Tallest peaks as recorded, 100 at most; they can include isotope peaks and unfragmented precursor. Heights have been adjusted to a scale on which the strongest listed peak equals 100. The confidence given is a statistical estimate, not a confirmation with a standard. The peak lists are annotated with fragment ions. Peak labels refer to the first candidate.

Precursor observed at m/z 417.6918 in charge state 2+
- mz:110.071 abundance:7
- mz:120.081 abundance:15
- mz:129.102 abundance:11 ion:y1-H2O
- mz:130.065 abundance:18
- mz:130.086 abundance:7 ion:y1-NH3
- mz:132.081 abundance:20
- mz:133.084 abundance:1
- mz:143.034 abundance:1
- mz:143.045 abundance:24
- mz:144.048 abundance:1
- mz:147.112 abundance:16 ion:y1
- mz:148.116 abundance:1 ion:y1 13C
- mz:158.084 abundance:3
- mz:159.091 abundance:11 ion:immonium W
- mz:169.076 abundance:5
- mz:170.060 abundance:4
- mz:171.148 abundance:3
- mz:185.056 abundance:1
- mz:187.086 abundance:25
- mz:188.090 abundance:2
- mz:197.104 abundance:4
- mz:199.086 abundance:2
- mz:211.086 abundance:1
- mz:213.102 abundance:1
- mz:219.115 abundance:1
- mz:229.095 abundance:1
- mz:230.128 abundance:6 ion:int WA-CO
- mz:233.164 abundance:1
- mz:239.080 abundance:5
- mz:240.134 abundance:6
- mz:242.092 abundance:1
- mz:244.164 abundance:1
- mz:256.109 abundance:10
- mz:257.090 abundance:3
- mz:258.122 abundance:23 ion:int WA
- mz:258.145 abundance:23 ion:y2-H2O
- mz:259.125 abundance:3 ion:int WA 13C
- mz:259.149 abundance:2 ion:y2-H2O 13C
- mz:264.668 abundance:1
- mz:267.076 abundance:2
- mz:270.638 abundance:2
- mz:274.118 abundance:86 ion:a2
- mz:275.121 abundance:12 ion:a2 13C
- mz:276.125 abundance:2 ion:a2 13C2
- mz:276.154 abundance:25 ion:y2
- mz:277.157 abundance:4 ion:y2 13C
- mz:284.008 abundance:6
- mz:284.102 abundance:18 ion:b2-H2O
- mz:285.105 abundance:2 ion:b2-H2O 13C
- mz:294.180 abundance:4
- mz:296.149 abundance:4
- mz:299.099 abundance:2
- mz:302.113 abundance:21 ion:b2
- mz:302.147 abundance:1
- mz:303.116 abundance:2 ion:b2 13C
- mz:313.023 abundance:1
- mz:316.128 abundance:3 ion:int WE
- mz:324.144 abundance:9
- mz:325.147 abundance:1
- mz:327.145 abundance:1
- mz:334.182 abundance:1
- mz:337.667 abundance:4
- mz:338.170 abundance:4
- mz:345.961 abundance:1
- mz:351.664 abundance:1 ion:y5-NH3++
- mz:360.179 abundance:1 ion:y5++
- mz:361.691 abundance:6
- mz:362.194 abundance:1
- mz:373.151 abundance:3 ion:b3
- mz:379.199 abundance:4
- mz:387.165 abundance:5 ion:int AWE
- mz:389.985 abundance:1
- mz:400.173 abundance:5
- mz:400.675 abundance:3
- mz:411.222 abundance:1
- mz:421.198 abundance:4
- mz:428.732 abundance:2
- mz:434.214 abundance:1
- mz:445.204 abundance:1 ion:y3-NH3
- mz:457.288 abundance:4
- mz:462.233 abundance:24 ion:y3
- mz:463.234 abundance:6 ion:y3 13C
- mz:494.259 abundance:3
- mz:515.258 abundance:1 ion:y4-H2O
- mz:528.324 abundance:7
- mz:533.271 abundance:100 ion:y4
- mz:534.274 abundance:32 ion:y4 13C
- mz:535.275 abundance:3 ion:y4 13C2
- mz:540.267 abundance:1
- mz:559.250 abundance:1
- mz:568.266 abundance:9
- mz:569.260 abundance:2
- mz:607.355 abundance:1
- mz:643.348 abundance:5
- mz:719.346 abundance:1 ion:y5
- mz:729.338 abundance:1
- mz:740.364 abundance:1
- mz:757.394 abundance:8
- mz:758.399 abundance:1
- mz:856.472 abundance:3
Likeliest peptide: DWAWEK
Estimated probability: 0.98
Mods: none | Precursor error: -2.1 ppm | Explained intensity: 61% | Bonds covered: 5 of 5 | From protein: Vesicular inhibitory amino acid transporter (SLC32A1, Q9H598) | Location: 291-296 | Species: Homo sapiens | Observed mass: 833.369 Da

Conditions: The sample was obtained from Homo sapiens. Digestion was done with trypsin. Peptides were fragmented with HCD.